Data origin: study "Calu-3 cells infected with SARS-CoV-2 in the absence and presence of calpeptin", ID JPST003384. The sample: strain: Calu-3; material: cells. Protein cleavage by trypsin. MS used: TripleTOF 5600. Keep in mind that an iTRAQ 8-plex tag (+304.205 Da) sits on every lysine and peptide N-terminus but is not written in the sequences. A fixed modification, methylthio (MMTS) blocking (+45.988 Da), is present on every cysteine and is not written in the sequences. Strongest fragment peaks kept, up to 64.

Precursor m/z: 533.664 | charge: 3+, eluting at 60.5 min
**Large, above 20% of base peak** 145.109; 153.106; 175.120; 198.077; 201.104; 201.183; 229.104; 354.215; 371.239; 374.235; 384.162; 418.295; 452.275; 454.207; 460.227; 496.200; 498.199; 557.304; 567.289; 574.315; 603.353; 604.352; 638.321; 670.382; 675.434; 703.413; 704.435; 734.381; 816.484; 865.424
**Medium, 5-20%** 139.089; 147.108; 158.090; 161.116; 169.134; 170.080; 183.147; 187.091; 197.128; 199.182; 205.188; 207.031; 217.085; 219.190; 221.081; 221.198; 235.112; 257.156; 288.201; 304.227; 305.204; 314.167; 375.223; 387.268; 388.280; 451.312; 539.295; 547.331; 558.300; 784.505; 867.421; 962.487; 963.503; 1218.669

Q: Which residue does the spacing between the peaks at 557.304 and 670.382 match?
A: The match is leucine or isoleucine (L/I): gap 113.078, residue mass 113.084.

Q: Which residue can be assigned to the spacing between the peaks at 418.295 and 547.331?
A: The observed gap, 129.036, agrees with the residue mass of glutamate (E), 129.043.

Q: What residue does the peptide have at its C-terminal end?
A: It is arginine (R).

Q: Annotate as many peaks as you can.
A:
m/z 557.30: y5
m/z 604.35: b3
m/z 670.38: y6
m/z 418.30: b1
m/z 175.12: y1
m/z 354.22: y3-NH3
m/z 371.24: y3
m/z 539.30: y5-H2O
m/z 547.33: b2
m/z 257.16: y2-NH3
m/z 158.09: y1-NH3

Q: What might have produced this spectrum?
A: IEGVLLLGEPVR [99%]

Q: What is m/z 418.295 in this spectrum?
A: Assignment for m/z 418.295: b1, i.e. the first residue (I), charge 1+.

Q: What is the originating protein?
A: Haloacid dehalogenase-like hydrolase domain-containing 5 (HDHD5, Q9BXW7), residues 189 to 200.